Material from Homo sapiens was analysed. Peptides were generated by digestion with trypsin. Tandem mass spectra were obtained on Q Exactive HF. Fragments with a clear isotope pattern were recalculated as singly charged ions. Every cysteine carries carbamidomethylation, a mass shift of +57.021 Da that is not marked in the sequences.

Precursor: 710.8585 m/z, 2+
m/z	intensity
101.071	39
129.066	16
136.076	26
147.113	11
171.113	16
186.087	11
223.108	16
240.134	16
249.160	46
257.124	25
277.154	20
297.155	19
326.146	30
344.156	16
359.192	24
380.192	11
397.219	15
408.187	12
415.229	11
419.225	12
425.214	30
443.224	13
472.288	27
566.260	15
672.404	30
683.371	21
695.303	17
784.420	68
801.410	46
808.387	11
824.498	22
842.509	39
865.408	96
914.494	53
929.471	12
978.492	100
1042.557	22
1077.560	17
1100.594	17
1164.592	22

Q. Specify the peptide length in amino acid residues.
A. 14 residues.

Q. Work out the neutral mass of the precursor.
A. 1419.702 Da, calculated as (m/z − 1.00728) × 2.

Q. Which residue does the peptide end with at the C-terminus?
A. K, lysine.

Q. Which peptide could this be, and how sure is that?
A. AGQSVIGLQ(deam)M(ox)GTNK
Certainty: very strong

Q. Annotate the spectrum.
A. 978.492 y9+ | 865.408 y8+ | 914.494 y9-CH4SO+ | 801.410 y8-CH4SO+ | 101.071 a2+ | 326.146 b4-H2O+ | 425.214 b5-H2O+ | 257.124 b3+ | 1164.592 y11+ | 1077.560 y10+ | 695.303 y6+ | 1100.594 y11-CH4SO+ | 129.066 b2+ | 344.156 b4+ | 171.113 IG internal | 566.260 y5+ | 443.224 b5+ | 419.225 y4+ | 415.229 a5+ | 808.387 y7+ | 186.087 GQ internal | 147.113 y1+